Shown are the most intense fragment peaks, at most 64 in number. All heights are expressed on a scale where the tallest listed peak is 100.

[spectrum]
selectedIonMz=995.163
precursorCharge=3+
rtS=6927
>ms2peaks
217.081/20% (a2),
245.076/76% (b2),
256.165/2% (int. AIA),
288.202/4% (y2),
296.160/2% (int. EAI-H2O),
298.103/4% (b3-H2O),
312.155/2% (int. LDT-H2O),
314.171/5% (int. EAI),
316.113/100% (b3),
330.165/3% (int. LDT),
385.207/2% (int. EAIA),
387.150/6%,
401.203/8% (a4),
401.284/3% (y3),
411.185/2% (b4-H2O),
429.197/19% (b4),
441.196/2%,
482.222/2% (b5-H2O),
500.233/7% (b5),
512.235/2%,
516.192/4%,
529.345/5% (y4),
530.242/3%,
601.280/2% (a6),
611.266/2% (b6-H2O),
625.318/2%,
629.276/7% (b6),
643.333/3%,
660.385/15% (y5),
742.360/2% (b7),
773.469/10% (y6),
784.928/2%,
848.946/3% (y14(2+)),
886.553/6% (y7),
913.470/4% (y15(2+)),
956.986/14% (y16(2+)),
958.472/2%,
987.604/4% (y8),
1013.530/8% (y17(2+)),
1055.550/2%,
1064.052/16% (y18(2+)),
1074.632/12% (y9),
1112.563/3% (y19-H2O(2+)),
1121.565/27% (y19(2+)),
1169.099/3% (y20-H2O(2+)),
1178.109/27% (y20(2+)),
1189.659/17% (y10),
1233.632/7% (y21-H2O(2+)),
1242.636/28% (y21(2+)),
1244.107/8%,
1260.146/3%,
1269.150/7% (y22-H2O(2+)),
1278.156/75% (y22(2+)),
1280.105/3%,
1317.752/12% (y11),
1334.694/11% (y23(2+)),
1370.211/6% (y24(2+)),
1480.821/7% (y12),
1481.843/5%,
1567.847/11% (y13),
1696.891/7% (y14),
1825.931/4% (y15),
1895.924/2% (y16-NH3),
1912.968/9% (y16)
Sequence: DEAIAELDTLSEESYKDSTLIMQLLR (high, 99%)
Mods: none
Elemental formula: C128H211N31O48S
Calculated monoisotopic mass: 2982.4743 Da
Explained intensity: 93%
Bond coverage: 23 of 25
Observed mass: 2982.467 Da
Stretches of unproven order: D1-E2, L25-R26

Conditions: Sample from Homo sapiens. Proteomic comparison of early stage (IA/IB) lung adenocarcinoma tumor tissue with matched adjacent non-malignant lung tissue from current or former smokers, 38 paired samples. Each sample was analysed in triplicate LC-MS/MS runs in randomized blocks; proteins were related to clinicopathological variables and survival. Sample conditions: material: lung tissue; clinical group: adjacent non-malignant lung tissue; method: nanoLC-MS/MS, Q Exactive Plus, data-dependent, label-free. MS/MS fragmentation: HCD.